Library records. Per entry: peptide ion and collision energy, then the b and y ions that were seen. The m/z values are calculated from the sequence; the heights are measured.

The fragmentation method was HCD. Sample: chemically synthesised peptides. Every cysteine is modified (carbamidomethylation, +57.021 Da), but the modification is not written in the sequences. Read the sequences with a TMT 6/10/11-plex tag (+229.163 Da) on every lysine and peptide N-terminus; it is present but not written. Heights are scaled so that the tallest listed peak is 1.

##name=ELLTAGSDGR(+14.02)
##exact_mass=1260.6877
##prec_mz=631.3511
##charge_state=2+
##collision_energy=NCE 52
Product m/z|relative abundance|label
189.13|0.35|y1
246.16|1.00|y2
359.21|0.95|b1
361.18|0.08|y3
448.22|0.02|y4
472.30|0.44|b2
585.38|0.18|b3
677.32|0.02|y7
686.43|0.08|b4
757.47|0.01|b5
814.49|0.01|b6

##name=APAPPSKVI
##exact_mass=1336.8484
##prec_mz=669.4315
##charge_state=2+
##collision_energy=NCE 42
Product m/z|relative abundance|label
231.17|0.09|y2
301.21|0.91|b1
386.76|0.09|y5^2
398.26|0.16|b2
435.29|0.32|y6^2
469.30|0.39|b3
554.35|0.13|b7^2
566.35|0.03|b4
588.43|0.08|y3
603.88|0.03|b8^2
675.46|0.10|y4
750.43|0.03|b6
772.51|0.40|y5
869.57|1.00|y6
940.60|0.07|y7
1037.66|0.23|y8

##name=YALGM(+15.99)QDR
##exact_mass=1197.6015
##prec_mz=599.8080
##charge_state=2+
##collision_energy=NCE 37
Product m/z|relative abundance|label
175.12|1.00|y1
290.15|0.05|y2
393.23|0.31|b1
418.20|0.09|y3
464.27|0.40|b2
577.35|0.33|b3
622.26|0.01|y5
634.38|0.45|b4
735.35|0.02|y6
781.41|0.07|b5
806.38|0.06|y7
909.47|0.03|b6
1024.50|0.06|b7

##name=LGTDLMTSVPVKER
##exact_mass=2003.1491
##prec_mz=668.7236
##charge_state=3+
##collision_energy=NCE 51
Product m/z|relative abundance|label
175.12|0.20|y1
304.16|0.03|y2
343.25|0.14|b1
400.28|0.09|b2
429.27|0.01|y5^2
501.32|0.07|b3
616.35|1.00|b4
638.37|0.01|y9^2
661.42|0.01|y3
729.43|0.20|b5
857.54|0.08|y5
860.47|0.05|b6
961.52|0.01|b7
1043.64|0.02|y7
1144.69|0.01|y8

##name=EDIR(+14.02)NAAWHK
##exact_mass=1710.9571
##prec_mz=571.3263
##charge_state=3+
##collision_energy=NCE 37
Product m/z|relative abundance|label
257.17|0.20|y2^2
350.21|0.07|y3^2
359.21|0.08|b1
376.28|0.38|y1
379.22|0.04|b4^2
436.25|0.06|b5^2
474.24|0.83|b2
478.27|0.04|y6^2
507.28|0.08|b7^2
513.33|0.36|y2
563.33|0.07|y7^2
587.32|0.08|b3
600.32|0.05|b8^2
619.87|1.00|y8^2
668.85|0.07|b9^2
677.38|0.04|y9^2
699.41|0.13|y3
841.49|0.06|y5
955.53|0.05|y6

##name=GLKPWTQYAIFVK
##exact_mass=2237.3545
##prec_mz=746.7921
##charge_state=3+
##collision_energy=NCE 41
Product m/z|relative abundance|label
287.19|0.16|b1
376.28|1.00|y1
379.27|0.43|b3^2
400.28|0.18|b2
475.34|0.46|y2
520.84|0.36|b5^2
571.36|0.37|b6^2
622.41|0.85|y3
635.39|0.97|b7^2
716.92|0.57|b8^2
735.50|0.28|y4
752.44|0.59|b9^2
757.53|0.32|b3
806.53|0.30|y5
808.98|0.12|b10^2
882.52|0.04|b11^2
969.60|0.18|y6
1269.77|0.03|b7
1481.84|0.06|y10

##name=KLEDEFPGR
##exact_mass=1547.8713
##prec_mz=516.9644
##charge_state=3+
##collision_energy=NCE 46
Product m/z|relative abundance|label
175.12|0.53|y1
232.14|0.05|y2
294.22|0.13|b1^2
329.19|0.38|y3
350.76|0.06|b2^2
415.28|0.17|b3^2
472.79|1.00|b4^2
476.26|0.40|y4
537.32|0.26|b5^2
587.43|0.04|b1
605.30|0.43|y5
610.85|0.03|b6^2
720.33|0.11|y6
829.55|0.01|b3
849.37|0.05|y7
944.58|0.08|b4
962.46|0.07|y8
1073.62|0.02|b5

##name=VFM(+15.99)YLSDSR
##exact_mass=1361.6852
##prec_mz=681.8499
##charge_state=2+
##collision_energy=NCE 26
Product m/z|relative abundance|label
175.12|0.05|y1
262.15|1.00|y2
329.24|0.11|b1
464.21|0.01|y4
476.31|0.04|b2
577.29|0.01|y5
623.34|0.03|b3
740.36|0.02|y6
786.41|0.03|b4
887.39|0.01|y7
899.49|0.04|b5
986.52|0.02|b6
1034.46|0.05|y8
1101.55|0.42|b7
1188.58|0.02|b8

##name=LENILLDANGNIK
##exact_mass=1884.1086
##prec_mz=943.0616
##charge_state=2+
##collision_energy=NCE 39
Product m/z|relative abundance|label
343.25|0.45|b1
376.28|0.85|y1
472.30|0.58|b2
489.36|0.27|y2
586.34|1.00|b3
603.40|0.13|y3
660.42|0.28|y4
699.42|0.74|b4
774.47|0.18|y5
812.51|0.59|b5
845.50|0.54|y6
925.59|0.23|b6
960.53|0.30|y7
1040.62|0.49|b7
1073.62|0.23|y8
1111.66|0.09|b8
1186.70|0.20|y9
1225.70|0.07|b9
1282.72|0.04|b10
1299.78|0.05|y10
1396.76|0.10|b11
1413.83|0.06|y11
1509.85|0.03|b12
1542.87|0.03|y12

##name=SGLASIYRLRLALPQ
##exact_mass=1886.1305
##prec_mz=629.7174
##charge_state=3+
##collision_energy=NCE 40
Product m/z|relative abundance|label
147.08|0.31|y1
244.13|1.00|y2
317.20|0.06|b1
357.21|0.04|y3
374.22|0.05|b2
487.31|0.17|b3
558.34|0.14|b4
565.35|0.02|y9^2
595.86|0.02|b9^2
621.89|0.02|y10^2
645.38|0.22|b5
665.40|0.25|y11^2
673.91|0.06|b10^2
697.44|0.03|y6
700.92|0.04|y12^2
730.45|0.08|b11^2
757.46|0.75|y13^2
758.46|0.25|b6
765.97|0.06|b12^2
785.98|0.04|y14^2
810.52|0.06|y7
822.51|0.02|b13^2
921.52|0.04|b7
1329.80|0.02|y11

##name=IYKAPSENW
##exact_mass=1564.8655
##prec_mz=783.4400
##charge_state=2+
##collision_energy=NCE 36
Product m/z|relative abundance|label
205.10|0.09|y1
319.14|0.13|y2
343.25|0.96|b1
448.18|0.03|y3
467.81|0.85|b4^2
506.32|0.57|b2
516.34|0.08|b5^2
559.85|0.46|b6^2
624.37|1.00|b7^2
632.27|0.37|y5
681.40|1.00|b8^2
703.30|0.20|y6
863.58|0.57|b3
934.61|0.41|b4
1060.56|0.25|y7
1118.70|0.09|b6
1223.63|0.61|y8
1247.74|0.08|b7
1361.78|0.04|b8

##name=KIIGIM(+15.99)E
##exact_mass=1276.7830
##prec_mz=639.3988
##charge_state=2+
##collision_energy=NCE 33
Product m/z|relative abundance|label
148.06|0.02|y1
295.10|0.42|y2
408.18|0.04|y3
435.81|0.47|b4^2
465.20|0.04|y4
492.35|1.00|b5^2
565.87|0.72|b6^2
578.29|0.04|y5
587.43|0.14|b1
691.37|0.02|y6
700.51|0.16|b2
813.60|0.13|b3
870.62|0.13|b4
983.70|0.16|b5